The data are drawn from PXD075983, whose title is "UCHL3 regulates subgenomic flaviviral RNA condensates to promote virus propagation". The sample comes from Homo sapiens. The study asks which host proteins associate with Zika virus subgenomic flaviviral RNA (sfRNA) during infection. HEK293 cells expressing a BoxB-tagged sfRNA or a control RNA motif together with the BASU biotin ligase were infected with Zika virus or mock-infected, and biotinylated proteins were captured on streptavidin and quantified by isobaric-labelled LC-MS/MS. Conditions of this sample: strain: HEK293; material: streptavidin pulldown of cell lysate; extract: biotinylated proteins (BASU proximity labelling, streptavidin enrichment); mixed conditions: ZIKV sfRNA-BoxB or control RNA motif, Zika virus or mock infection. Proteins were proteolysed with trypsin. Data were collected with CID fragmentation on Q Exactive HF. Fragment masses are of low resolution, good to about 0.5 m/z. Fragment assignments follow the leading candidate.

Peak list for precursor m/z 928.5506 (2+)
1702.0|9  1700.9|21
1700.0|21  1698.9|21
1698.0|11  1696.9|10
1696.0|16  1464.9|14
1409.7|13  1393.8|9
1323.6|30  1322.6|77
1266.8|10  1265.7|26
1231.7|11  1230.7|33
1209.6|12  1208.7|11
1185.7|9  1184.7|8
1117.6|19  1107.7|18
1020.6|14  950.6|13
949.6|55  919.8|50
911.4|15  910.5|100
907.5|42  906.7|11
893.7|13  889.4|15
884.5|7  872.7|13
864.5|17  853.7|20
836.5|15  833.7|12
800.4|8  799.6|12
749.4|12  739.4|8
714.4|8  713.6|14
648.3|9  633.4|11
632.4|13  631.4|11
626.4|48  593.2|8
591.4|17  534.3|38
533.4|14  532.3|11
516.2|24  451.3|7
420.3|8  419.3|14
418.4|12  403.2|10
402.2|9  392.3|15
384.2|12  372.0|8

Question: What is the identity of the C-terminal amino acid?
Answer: That is arginine (R).

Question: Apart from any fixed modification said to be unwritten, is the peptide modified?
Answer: Yes. Modification entry: a TMTpro tag on the N-terminus.

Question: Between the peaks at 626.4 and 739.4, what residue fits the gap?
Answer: Here the gap is 113.0, a match for leucine or isoleucine (L/I) with its residue mass of 113.1.

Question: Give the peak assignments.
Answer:
949.6 y8
919.8 parent-H2O++
626.4 y5
907.5 b7
1230.7 b10
1265.7 y12
1117.6 b9
1107.7 y10
591.4 b3
889.4 b7-H2O
836.5 b6
392.3 b1
1020.6 y9
1464.9 y14
950.6 y8 iso1
749.4 b5
1208.7 y11
1231.7 b10 iso1
631.4 b4-NH3
1266.8 y12 iso1
1393.8 y13
648.3 b4
739.4 y6

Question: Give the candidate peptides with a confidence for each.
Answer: [+304.2071]-SAQGTSAPLLPLLQR
Posterior probability: 0.99

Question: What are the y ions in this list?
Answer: y5, y6, y8, y9, y10, y11, y12, y13 and y14.

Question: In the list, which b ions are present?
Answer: b1, b3, b4, b5, b6, b7, b9 and b10.

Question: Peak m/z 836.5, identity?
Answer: m/z 836.5: b6, the first 6 residues (SAQGTS), charge 1+.

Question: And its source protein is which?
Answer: E3 ubiquitin-protein ligase HERC2 (HERC2, O95714), residues 329 to 343.